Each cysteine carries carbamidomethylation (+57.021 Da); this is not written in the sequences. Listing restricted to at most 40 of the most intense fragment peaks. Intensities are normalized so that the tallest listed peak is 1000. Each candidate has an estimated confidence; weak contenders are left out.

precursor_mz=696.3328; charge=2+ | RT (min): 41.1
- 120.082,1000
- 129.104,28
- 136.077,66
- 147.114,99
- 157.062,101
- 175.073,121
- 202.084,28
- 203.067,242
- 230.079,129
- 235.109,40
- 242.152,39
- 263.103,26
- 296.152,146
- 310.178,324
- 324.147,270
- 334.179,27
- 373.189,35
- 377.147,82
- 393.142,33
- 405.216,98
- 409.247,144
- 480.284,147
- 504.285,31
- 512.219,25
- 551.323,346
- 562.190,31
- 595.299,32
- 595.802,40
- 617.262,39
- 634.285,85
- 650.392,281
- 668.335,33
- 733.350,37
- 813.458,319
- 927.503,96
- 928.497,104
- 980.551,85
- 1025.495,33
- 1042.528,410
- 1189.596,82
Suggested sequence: SDFN[+0.9840]NYVAAVYK 0.70; or SDFNN[+0.9840]YVAAVYK 0.30
The site of the modification is ambiguous.
Protein match: Phospholipid phosphatase 2 (PLPP2, O43688); Protein positions: 86-97; Neutral mass: 1390.651 Da
Fragment annotation (top candidate):
- 120.082: imm(F)
- 1042.528: y9
- 551.323: y5
- 310.178: y2
- 813.458: y7
- 650.392: y6
- 203.067: b2
- 480.284: y4
- 409.247: y3
- 230.079: int(N[+0.9840]N)
- 175.073: a2
- 147.114: y1
- 405.216: int(YVAA)
- 927.503: y8
- 377.147: int(FN[+0.9840]N)
- 1189.596: y10
- 136.077: imm(Y)
- 595.802: y10(2+) iso1
- 235.109: int(DF-28)
- 242.152: int(VAA)
- 393.142: int(N[+0.9840]NY)
- 1025.495: y9-17
- 595.299: y10(2+)
- 129.104: y1-18
- 202.084: int(N[+0.9840]N-28)
- 334.179: int(YVA)
- 263.103: int(DF)

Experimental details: The biological source of the sample is Homo sapiens. The digesting enzyme was trypsin. Ion dissociation was performed by HCD.